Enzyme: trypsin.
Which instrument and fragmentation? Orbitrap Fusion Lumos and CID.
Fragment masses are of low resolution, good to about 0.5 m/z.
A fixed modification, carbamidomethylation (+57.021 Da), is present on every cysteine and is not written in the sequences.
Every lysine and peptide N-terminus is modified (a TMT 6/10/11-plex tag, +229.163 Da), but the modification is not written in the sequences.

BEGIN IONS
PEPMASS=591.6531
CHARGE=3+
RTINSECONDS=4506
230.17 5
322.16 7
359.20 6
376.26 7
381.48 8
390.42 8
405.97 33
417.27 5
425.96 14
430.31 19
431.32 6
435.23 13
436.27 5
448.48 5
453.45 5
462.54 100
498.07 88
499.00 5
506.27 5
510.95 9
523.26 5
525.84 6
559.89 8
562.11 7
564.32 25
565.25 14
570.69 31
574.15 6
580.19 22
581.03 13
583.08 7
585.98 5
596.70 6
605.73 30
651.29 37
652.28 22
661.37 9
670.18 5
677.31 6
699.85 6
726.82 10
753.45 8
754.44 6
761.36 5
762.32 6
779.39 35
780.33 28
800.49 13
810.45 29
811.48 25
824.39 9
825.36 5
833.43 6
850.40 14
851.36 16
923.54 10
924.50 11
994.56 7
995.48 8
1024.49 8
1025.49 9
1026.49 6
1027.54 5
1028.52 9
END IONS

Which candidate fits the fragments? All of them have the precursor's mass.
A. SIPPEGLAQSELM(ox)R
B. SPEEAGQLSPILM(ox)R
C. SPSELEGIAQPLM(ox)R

SIPPEGLAQSELM(ox)R, candidate A. Matched b and y ions stand at 14 for A, 3 for B and 2 for C.

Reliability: confident, 99%
Marked peaks:
| m/z | ion |
|---|---|
| 322.16 | y2 |
| 435.23 | y3 |
| 564.32 | y4 |
| 651.29 | y5 |
| 779.39 | y6 |
| 390.42 | y6²⁺ |
| 850.40 | y7 |
| 425.96 | y7²⁺ |
| 510.95 | y9²⁺ |
| 430.31 | b2 |
| 753.45 | b5 |
| 810.45 | b6 |
| 405.97 | b6²⁺ |
| 923.54 | b7 |
| 462.54 | b7²⁺ |
| 994.56 | b8 |
| 498.07 | b8²⁺ |
| 605.73 | b10²⁺ |
| 726.82 | b12²⁺ |
| 761.36 | y6-H2O |
| 762.32 | y6-NH3 |
| 833.43 | y7-NH3 |
| 431.32 | b2+i |
| 436.27 | y3+i |